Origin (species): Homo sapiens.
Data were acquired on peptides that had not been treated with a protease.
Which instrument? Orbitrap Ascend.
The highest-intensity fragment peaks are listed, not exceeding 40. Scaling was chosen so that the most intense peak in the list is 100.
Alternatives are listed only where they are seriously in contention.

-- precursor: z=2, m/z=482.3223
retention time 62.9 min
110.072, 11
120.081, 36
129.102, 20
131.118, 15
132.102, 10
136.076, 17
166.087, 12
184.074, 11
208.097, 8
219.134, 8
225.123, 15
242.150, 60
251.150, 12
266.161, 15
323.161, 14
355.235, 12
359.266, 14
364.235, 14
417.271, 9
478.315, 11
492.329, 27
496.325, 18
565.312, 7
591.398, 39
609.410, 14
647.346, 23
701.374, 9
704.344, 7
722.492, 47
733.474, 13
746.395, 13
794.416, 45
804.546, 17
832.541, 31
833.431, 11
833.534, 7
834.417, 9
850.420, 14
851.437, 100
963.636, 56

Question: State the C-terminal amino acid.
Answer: L/I, leucine or isoleucine.

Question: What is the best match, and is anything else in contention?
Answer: LQIIHKVL (0.99)

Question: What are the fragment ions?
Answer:
* 110.072 = immonium H
* 132.102 = y1
* 225.123 = b2-NH3
* 242.150 = b2
* 355.235 = b3
* 359.266 = y3
* 364.235 = internal IIH
* 417.271 = y7-NH3++
* 478.315 = y4-H2O
* 492.329 = internal IIHK
* 496.325 = y4
* 609.410 = y5
* 722.492 = y6
* 733.474 = b6
* 804.546 = a7
* 832.541 = b7
* 833.534 = y7-NH3
* 963.636 = p

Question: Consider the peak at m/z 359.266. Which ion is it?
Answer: m/z 359.266 is assigned as y3, that is, the last 3 residues (KVL), charge 1+.

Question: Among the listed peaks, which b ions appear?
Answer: b2, b3, b6 and b7.

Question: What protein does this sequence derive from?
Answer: Cadherin-like and PC-esterase domain-containing protein 1 (CPED1, A4D0V7), residues 869 to 876.